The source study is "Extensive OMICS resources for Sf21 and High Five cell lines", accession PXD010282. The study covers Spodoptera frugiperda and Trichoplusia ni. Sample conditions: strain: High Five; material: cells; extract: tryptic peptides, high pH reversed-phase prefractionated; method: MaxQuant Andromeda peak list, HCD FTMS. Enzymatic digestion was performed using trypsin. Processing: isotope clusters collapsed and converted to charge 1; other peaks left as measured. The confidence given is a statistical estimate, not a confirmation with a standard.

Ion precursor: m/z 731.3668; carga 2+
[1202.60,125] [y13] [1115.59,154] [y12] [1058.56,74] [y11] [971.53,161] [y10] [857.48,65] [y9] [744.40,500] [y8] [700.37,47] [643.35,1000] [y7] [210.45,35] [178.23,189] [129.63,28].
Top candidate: SATSGSNLTPGGGVTR
Assignment confidence: strong
Next best: none
Molecular formula: C58H100N20O24 | Theoretical neutral mass: 1460.7219 Da | Error: -2.0 ppm | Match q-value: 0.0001 | Protein: Phosphofurin acidic cluster sorting protein 1 isoform X1 (LOC113492489, A0A7E5VBU3) | Residues: 470-485 | Protein's organism: Trichoplusia ni